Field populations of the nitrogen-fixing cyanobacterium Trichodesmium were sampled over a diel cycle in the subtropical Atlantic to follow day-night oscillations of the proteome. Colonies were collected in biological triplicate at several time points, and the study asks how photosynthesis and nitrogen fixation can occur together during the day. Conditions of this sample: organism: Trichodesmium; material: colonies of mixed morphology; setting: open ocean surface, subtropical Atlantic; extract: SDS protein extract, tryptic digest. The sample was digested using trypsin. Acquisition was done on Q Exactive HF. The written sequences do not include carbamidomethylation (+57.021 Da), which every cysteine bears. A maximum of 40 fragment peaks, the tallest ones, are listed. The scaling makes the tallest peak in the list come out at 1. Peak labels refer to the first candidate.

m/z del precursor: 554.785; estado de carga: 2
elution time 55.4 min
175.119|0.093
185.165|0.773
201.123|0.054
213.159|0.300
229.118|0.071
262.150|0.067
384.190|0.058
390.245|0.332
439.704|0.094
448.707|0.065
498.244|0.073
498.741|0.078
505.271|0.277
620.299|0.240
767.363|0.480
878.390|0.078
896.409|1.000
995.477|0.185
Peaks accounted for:
| m/z | ion |
|---|---|
| 175.119 | y1 |
| 185.165 | a2 |
| 201.123 | internal VE-CO |
| 213.159 | b2 |
| 229.118 | internal VE |
| 262.150 | y2 |
| 384.190 | y6++ |
| 390.245 | y3 |
| 439.704 | y7-H2O++ |
| 448.707 | y7++ |
| 498.244 | y8++ |
| 505.271 | y4 |
| 620.299 | y5 |
| 767.363 | y6 |
| 878.390 | y7-H2O |
| 896.409 | y7 |
| 995.477 | y8 |
Peptide call: IVEFDDKSR
Confidence: 0.99
Modifications: none
Elemental formula: C48H77N13O17
Calculated monoisotopic mass: 1107.5560 Da
Intensity explained: 98%
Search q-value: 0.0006
Measured neutral mass: 1107.555 Da
Order not fixed by the main ion series: none